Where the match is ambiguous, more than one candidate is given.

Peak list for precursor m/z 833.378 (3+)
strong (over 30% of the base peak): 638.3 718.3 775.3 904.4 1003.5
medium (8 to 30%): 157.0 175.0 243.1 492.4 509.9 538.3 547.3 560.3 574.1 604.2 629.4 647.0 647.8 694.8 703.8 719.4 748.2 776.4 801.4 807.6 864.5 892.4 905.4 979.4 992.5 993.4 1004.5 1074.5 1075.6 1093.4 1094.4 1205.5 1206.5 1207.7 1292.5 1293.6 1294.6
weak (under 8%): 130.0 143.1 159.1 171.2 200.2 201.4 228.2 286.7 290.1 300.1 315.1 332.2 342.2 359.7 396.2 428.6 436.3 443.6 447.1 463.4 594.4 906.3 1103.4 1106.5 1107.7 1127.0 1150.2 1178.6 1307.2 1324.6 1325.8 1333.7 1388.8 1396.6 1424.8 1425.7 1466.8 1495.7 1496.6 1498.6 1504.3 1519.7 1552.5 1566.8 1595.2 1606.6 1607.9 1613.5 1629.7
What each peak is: 175.0 y1 +R, 492.4 y4 +GME, 718.3 y6 +PE, 359.7 y6(2+), 775.3 y7 +G, 904.4 y8 +E, 1003.5 y9 +V, 1074.5 y10 +A, 1205.5 y11 +M, 1292.5 y12 +S, 647.0 y12(2+), 1519.7 y15 +GGL, 1606.6 y16 +S, 560.3 b5, 892.4 b9, 979.4 b10 +S, 1093.4 b12 +GG, 547.3 b12(2+), 1206.5 b13 +L, 1293.6 b14 +S, 647.8 b14(2+), 1424.8 b15 +M, 1495.7 b16 +A, 748.2 b16(2+), 157.0 y1-H2O, 243.1 a2, 604.2 y5-NH3 or b13(2+), 719.4 y6 isotope, 776.4 y7 isotope, 905.4 y8 isotope, 1004.5 y9 isotope, 1075.6 y10 isotope, 1094.4 b12 isotope, 1207.7 b13 isotope, 1294.6 b14 isotope, 1496.6 b16 isotope
What it could be:
1. RNTSTSSSASGGLSMAVEGPEGMER, 99%
Molecular formula: C97H164N32O41S2
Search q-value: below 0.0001
Protein: Early estrogen-induced gene 1 protein (Eeig1, Q78T81)
Position in protein: 260-284
Taxon: Mus musculus
Residues whose order the peaks leave open: R1-T5, S6-A9, P20-E21, G22-E24

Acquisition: The analysed material came from Mus musculus. Sample conditions: strain: Swiss; material: brain synaptic membrane fraction; time: postnatal day 15. Digest: trypsin. The instrument in this experiment was Orbitrap Fusion; ions were fragmented by HCD. The fragment scans are low resolution (about ±0.5 m/z).